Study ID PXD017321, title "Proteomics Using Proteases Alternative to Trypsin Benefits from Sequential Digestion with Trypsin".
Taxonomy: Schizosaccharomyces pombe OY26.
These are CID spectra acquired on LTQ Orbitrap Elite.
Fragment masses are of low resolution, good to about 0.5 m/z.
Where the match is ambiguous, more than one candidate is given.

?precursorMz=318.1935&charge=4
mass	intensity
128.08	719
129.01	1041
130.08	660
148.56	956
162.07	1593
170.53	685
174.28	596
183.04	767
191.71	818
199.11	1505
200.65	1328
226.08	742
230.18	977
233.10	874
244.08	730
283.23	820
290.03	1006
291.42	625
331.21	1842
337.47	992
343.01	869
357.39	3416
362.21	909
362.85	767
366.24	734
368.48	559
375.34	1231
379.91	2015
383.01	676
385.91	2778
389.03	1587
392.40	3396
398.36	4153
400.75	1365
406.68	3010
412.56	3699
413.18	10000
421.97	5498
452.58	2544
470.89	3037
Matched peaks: 421.97 y7^2; 244.08 b2; 226.08 b2-H2O; 331.21 y3 or b3; 357.39 y6^2 or b6^2
Suggested sequence: DKSPERLLKLA
Conf.: 95%
Chemical formula: C56H100N16O17
Calculated mass: 1268.7452 Da
Mass error: -0.3 ppm
Share of listed intensity explained: 17%
Cleavages seen: 2 of 10
Protein match: Negative regulator of ofd1 (nro1, Q9USJ7)
Species: Schizosaccharomyces pombe
Stretches of unproven order: D1-K2, S3-P4, E5-A11